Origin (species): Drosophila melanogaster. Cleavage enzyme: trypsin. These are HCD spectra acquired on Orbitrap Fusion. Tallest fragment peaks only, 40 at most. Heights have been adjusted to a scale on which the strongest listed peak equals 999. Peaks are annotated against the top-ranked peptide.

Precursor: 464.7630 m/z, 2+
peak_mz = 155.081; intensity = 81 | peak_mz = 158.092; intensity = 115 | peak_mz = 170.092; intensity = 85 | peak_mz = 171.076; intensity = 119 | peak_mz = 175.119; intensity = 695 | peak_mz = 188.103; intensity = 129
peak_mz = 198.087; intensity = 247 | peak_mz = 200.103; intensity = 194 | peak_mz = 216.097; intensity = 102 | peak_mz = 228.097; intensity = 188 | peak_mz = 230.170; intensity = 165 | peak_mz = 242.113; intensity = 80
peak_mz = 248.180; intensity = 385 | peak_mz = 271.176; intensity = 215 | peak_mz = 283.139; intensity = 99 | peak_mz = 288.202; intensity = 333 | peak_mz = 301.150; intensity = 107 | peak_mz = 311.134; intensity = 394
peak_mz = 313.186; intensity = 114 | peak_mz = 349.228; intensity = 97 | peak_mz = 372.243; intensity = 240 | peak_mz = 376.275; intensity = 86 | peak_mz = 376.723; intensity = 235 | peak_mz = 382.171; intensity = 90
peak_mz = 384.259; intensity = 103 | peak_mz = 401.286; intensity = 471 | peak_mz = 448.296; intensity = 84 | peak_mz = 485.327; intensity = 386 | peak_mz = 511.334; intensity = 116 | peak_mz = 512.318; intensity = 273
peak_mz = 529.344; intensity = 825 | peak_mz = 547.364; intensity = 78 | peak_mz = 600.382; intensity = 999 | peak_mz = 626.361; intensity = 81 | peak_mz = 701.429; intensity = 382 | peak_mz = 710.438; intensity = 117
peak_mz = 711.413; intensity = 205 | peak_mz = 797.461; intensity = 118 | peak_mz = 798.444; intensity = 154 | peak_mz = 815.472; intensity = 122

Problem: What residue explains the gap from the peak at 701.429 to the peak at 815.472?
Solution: The distance between the peaks is 114.043, which fits the residue mass of asparagine (N), 114.043.

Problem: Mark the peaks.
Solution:
  175.119 y1 +R
  288.202 y2 +L
  401.286 y3 +L
  529.344 y4 +Q
  600.382 y5 +A
  701.429 y6 +T
  815.472 y7 +N
  228.097 b2 +[Acetyl]-AN
  158.092 y1-NH3
  271.176 y2-NH3
  384.259 y3-NH3
  511.334 y4-H2O
  512.318 y4-NH3
  797.461 y7-H2O
  798.444 y7-NH3
  311.134 b3-H2O
  382.171 b4-H2O
  200.103 a2
  301.150 a3
  188.103 int(NT-CO)
  198.087 int(NT-H2O)
  216.097 int(NT)
  313.186 int(AQL)

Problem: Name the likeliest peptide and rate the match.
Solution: [Acetyl]-ANTAQLLR
Estimated probability: 99%

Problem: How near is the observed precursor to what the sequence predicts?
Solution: Theoretical m/z 464.7642; mass error -2.5 ppm.